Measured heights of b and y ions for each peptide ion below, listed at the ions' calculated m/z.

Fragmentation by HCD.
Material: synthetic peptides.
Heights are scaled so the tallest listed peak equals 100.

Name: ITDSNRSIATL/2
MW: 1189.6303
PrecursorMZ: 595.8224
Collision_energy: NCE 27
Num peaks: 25
132.102 21 y1
215.139 53 b2
233.150 83 y2
304.187 12 y3
330.166 4 b3
344.175 1 b6²⁺
387.691 6 b7²⁺
417.198 2 b4
417.271 1 y4
444.233 8 b8²⁺
479.751 18 b9²⁺
488.757 1 y9²⁺
504.303 1 y5
530.275 31 b10²⁺
531.241 1 b5
539.280 4 y10²⁺
660.404 3 y6
687.342 6 b6
774.374 13 b7
861.479 18 y8
887.458 48 b8
958.495 100 b9
976.506 83 y9
1059.543 25 b10
1077.553 46 y10

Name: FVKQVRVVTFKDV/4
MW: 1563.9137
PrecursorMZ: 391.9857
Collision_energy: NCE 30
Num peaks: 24
118.086 8 y1
247.144 24 b2
253.494 4 b6³⁺
254.642 5 y4²⁺
286.517 4 b7³⁺
305.166 3 y5²⁺
361.208 55 y3
379.737 100 b6²⁺
429.271 61 b7²⁺
473.289 6 y12³⁺
478.806 28 b8²⁺
482.285 4 y8²⁺
483.286 8 b12³⁺
503.298 4 b4
508.277 34 y4
529.329 11 b9²⁺
595.848 6 y10²⁺
602.366 4 b5
602.864 3 b10²⁺
609.324 10 y5
659.896 3 y11²⁺
758.467 5 b6
857.536 6 b7
1057.652 4 b9

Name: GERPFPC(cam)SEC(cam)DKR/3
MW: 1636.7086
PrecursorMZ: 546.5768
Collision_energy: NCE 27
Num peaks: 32
152.111 12 y2²⁺
175.119 10 y1
187.071 2 b2
289.639 10 y4²⁺
294.150 3 b5²⁺
303.214 52 y2
342.677 24 b6²⁺
343.172 25 b3
354.161 7 y5²⁺
397.677 15 y6²⁺
418.241 6 y3
422.692 17 b7²⁺
440.225 3 b4
466.208 10 b8²⁺
526.218 53 y8²⁺
530.729 5 b9²⁺
578.271 33 y4
587.294 100 b5
599.753 3 y9²⁺
610.745 2 b10²⁺
648.279 13 y10²⁺
668.258 13 b11²⁺
684.346 2 b6
707.314 24 y5
726.330 5 y11²⁺
794.346 50 y6
844.377 12 b7
931.409 6 b8
954.377 18 y7
1051.430 7 y8
1060.452 7 b9
1335.509 9 b11

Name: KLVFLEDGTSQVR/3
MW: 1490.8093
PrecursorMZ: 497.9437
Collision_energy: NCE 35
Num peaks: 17
175.119 28 y1
242.186 8 b2
245.143 4 y4²⁺
274.187 26 y2
295.666 2 y5²⁺
341.255 27 b3
402.246 33 y3
488.323 57 b4
489.278 100 y4
590.326 27 y5
601.407 52 b5
647.347 46 y6
730.450 12 b6
762.374 49 y7
845.477 5 b7
891.417 11 y8
902.498 4 b8

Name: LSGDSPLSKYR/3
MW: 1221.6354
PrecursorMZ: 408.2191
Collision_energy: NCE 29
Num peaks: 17
175.119 24 y1
201.123 19 b2
258.145 2 b3
277.158 4 y4²⁺
333.700 1 y5²⁺
338.182 7 y2
382.227 39 y6²⁺
425.743 45 y7²⁺
466.277 5 y3
483.256 17 y8²⁺
511.767 47 y9²⁺
553.309 20 y4
555.283 100 y10²⁺
557.257 2 b6
666.393 9 y5
763.446 31 y6
850.478 6 y7

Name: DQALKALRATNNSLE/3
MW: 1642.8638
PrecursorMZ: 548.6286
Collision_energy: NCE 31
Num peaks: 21
148.060 82 y1
244.093 29 b2
261.145 19 y2
314.177 1 b6²⁺
315.130 35 b3
348.177 1 y3
428.214 8 b4
448.769 1 b8²⁺
534.812 4 b10²⁺
556.309 1 b5
591.833 34 b11²⁺
608.836 1 y11²⁺
627.346 5 b6
648.855 66 b12²⁺
665.378 1 y12²⁺
692.371 100 b13²⁺
700.896 1 y13²⁺
748.913 14 b14²⁺
896.531 1 b8
967.568 1 b9
1383.734 1 b13

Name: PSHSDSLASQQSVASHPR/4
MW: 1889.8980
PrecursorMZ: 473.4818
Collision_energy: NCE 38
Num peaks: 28
175.119 14 y1
185.092 2 b2
205.095 2 b4²⁺
205.119 6 y3²⁺
248.635 6 y4²⁺
262.609 19 b5²⁺
272.172 68 y2
284.154 11 y5²⁺
306.125 13 b6²⁺
322.151 7 b3
333.688 4 y6²⁺
362.667 5 b7²⁺
377.204 7 y7²⁺
398.185 6 b8²⁺
409.183 5 b4
409.231 21 y3
441.701 3 b9²⁺
496.263 60 y4
524.210 15 b5
548.778 4 y10²⁺
567.300 100 y5
584.297 2 y11²⁺
611.242 43 b6
666.368 31 y6
724.326 19 b7
753.400 49 y7
795.363 9 b8
881.459 19 y8

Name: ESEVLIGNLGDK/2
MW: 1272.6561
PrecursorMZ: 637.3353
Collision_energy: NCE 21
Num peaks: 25
147.113 1 y1
217.082 4 b2
262.140 2 y2
319.161 6 y3
346.124 15 b3
415.243 1 y8²⁺
432.245 3 y4
445.193 17 b4
464.777 2 y9²⁺
529.298 3 y10²⁺
546.288 7 y5
558.277 22 b5
572.814 1 y11²⁺
603.310 100 y6
671.361 17 b6
716.394 63 y7
728.383 2 b7
829.478 55 y8
842.425 1 b8
928.546 13 y9
955.509 2 b9
1012.531 1 b10
1057.589 5 y10
1127.558 1 b11
1144.621 1 y11

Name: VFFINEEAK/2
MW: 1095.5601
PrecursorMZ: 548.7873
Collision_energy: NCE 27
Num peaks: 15
147.113 2 y1
218.150 3 y2
247.144 34 b2
347.193 2 y3
352.185 1 y6²⁺
394.213 7 b3
425.719 6 y7²⁺
476.235 2 y4
499.253 5 y8²⁺
507.297 1 b4
590.278 19 y5
703.362 26 y6
850.430 100 y7
879.425 1 b7
997.499 17 y8

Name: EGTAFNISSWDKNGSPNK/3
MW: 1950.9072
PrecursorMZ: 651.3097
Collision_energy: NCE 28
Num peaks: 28
131.081 1 y2²⁺
147.113 3 y1
187.071 4 b2
261.156 2 y2
288.119 6 b3
358.208 12 y3
359.156 1 b4
372.704 1 y7²⁺
430.217 3 y8²⁺
445.241 2 y4
502.262 5 y5
506.225 1 b5
523.257 5 y9²⁺
566.773 11 y10²⁺
610.289 62 y11²⁺
616.305 6 y6
666.831 36 y12²⁺
723.852 100 y13²⁺
744.400 7 y7
797.386 86 y14²⁺
832.905 26 y15²⁺
859.427 7 y8
883.429 9 y16²⁺
911.940 7 y17²⁺
1045.506 4 y9
1132.538 5 y10
1219.570 11 y11
1332.654 1 y12

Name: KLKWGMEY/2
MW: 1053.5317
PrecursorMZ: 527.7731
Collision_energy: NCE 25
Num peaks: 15
182.081 65 y1
242.186 20 b2
311.124 17 y2
370.281 20 b3
372.715 5 b6²⁺
437.236 100 b7²⁺
442.164 4 y3
499.186 5 y4
556.361 10 b4
613.382 5 b5
685.265 23 y5
744.423 33 b6
813.360 54 y6
873.465 43 b7
926.444 69 y7

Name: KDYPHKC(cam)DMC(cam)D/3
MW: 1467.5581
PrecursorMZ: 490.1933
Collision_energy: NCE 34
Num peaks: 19
134.045 100 y1
244.129 12 b2
294.075 69 y2
321.156 3 b5²⁺
385.203 2 b6²⁺
407.193 20 b3
425.116 6 y3
465.219 4 b7²⁺
483.167 6 y7²⁺
504.245 4 b4
522.732 51 b8²⁺
531.694 22 y8²⁺
588.252 45 b9²⁺
613.225 5 y9²⁺
641.304 17 b5
668.268 7 b10²⁺
670.739 9 y10²⁺
828.268 6 y6
1062.380 3 y8